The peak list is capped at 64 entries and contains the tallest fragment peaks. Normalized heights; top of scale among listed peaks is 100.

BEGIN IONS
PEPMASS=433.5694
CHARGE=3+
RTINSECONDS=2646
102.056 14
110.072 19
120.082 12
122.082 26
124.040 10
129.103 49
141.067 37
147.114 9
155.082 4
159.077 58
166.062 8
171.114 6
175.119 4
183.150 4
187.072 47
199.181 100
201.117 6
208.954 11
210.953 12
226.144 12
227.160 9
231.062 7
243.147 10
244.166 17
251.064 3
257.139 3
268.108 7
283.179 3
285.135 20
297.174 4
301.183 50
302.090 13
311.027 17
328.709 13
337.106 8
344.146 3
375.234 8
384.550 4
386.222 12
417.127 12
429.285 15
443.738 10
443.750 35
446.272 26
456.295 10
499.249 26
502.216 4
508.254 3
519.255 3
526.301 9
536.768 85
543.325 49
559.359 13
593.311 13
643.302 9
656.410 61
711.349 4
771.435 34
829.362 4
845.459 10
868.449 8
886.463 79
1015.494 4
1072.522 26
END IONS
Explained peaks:
* 147.114 = y1 +K
* 244.166 = y2 +P
* 301.183 = y3 +G
* 429.285 = y4 +K
* 543.325 = y5 +N
* 656.410 = y6 +I
* 328.709 = y6^2
* 771.435 = y7 +D
* 386.222 = y7^2
* 886.463 = y8 +D
* 443.738 = y8^2
* 1015.494 = y9 +E
* 508.254 = y9^2
* 1072.522 = y10 +G
* 536.768 = y10^2
* 593.311 = y11^2 +I
* 643.302 = b6
* 129.103 = y1-18
* 283.179 = y3-18
* 526.301 = y5-17
* 868.449 = y8-18
* 499.249 = y9-18^2
* 199.181 = a2
* 155.082 = internal GP
* 159.077 = internal GE-28
* 171.114 = internal IG
* 187.072 = internal GE
* 231.062 = internal DD
* 243.147 = internal NK
* 344.146 = internal DDI
* 417.127 = internal GEDD
* 102.056 = imm E
Interpretation: LIGEDDINKGPK
Certainty: 0.99
Runners-up: nothing close
Formula: C56H95N15O20 | Intensity explained: 70% | Protein's organism: Paramecium tetraurelia | Measured neutral mass: 1297.686 Da

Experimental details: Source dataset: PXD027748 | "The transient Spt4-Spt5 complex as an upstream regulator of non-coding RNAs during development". Material from Paramecium tetraurelia was analysed. Conditions of this sample: material: whole-cell extract; time: beginning of sexual cycle (meiosis); medium: WGP medium, then starved; extract: anti-FLAG immunoprecipitate. Digestion protease: trypsin. Instrument: Q Exactive.